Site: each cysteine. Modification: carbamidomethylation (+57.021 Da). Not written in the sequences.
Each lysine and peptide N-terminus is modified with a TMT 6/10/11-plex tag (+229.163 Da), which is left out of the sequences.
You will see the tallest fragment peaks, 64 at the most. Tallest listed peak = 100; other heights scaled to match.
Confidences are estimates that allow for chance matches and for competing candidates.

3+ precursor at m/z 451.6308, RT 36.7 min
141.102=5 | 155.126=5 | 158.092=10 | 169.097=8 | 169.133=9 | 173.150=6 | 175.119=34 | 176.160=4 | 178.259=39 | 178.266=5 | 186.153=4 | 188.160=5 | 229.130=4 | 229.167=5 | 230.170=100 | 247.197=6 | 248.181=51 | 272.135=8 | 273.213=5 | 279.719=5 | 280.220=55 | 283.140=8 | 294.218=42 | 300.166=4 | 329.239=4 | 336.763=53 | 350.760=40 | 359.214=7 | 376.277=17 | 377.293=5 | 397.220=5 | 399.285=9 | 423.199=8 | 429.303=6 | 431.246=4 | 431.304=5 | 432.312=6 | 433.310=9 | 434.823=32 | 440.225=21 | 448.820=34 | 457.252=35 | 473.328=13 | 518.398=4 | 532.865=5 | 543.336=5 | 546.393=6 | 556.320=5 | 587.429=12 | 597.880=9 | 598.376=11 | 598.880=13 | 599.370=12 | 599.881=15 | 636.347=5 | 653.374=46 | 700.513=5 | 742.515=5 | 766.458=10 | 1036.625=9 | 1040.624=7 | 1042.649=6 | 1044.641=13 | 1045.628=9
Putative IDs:
  KIPVPANR	99%
Modifications: only the fixed ones
Molecular formula: C56[13C]8H111N15[15N]2O14
Matched intensity: 45%
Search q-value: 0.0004
Ions assigned:
141.102=5 <?> | 155.126=5 <?> | 158.092=10 <y(1)-NH3+> | 169.097=8 <?> | 169.133=9 <?> | 173.150=6 <?> | 175.119=34 <y(1)+> | 176.160=4 <?> | 178.259=39 <?> | 178.266=5 <?> | 186.153=4 <?> | 188.160=5 <?> | 229.130=4 <y(4)++> | 229.167=5 <?> | 230.170=100 <cleaved tag> | 247.197=6 <?> | 248.181=51 <?> | 272.135=8 <y(2)-NH3+> | 273.213=5 <?> | 279.719=5 <?> | 280.220=55 <?> | 283.140=8 <internal PAN> | 294.218=42 <b(1)++> | 300.166=4 <?> | 329.239=4 <?> | 336.763=53 <?> | 350.760=40 <b(2)++> | 359.214=7 <?> | 376.277=17 <?> | 377.293=5 <?> | 397.220=5 <?> | 399.285=9 <b(3)++> | 423.199=8 <?> | 429.303=6 <?> | 431.246=4 <?> | 431.304=5 <?> | 432.312=6 <?> | 433.310=9 <?> | 434.823=32 <?> | 440.225=21 <y(4)-NH3+> | 448.820=34 <b(4)++> | 457.252=35 <y(4)+> | 473.328=13 <?> | 518.398=4 <?> | 532.865=5 <b(6)++> | 543.336=5 <?> | 546.393=6 <?> | 556.320=5 <y(5)+> | 587.429=12 <b(1)+> | 597.880=9 <?> | 598.376=11 <?> | 598.880=13 <?> | 599.370=12 <?> | 599.881=15 <?> | 636.347=5 <y(6)-NH3+> | 653.374=46 <y(6)+> | 700.513=5 <b(2)+> | 742.515=5 <?> | 766.458=10 <y(7)+> | 1036.625=9 <?> | 1040.624=7 <?> | 1042.649=6 <?> | 1044.641=13 <?> | 1045.628=9 <?>

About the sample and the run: Sample source (organism): Cricetulus griseus. Protein digestion was performed with trypsin. Setup: Orbitrap Fusion Lumos, HCD.